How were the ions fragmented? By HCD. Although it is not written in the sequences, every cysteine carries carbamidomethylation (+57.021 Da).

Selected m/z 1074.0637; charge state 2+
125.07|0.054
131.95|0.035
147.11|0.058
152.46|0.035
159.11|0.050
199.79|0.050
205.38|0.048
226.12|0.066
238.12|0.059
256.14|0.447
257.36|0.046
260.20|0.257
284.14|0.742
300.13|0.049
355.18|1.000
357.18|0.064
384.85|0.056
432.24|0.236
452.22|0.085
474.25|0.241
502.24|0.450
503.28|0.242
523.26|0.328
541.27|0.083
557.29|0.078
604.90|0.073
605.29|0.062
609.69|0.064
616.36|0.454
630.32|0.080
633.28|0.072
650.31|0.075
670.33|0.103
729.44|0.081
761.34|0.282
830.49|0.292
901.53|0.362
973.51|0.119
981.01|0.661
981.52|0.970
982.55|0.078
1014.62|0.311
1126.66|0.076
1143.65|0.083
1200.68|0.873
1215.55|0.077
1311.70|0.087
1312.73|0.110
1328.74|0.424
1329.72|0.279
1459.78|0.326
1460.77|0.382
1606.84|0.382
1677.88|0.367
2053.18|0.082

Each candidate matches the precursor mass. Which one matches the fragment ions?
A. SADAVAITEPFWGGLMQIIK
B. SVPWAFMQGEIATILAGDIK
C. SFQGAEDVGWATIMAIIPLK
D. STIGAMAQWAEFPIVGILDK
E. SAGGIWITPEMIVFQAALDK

Option B: SVPWAFMQGEIATILAGDIK.

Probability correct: 0.99
Assigned peaks: y1+ +K 147.11; y2+ +I 260.20; y4+ +GD 432.24; y5+ +A 503.28; y6+ +L 616.36; y8+ +TI 830.49; y9+ +A 901.53; y10+ +I 1014.62; y11+ +E 1143.65; y12+ +G 1200.68; y13+ +Q 1328.74; y14+ +M 1459.78; y15+ +F 1606.84; y16+ +A 1677.88; y18++ +PW 981.01; b5+ 541.27; y13-NH3+ 1311.70; b4-H2O+ 452.22; b5-H2O+ 523.26; b6-H2O+ 670.33; a2+ 159.11; internal-PW-CO 256.14; internal-PW 284.14; internal-PWA 355.18; internal-LAGD 357.18; internal-PWAF 502.24; internal-PWAFMQ 761.34; y18++ isotope 981.52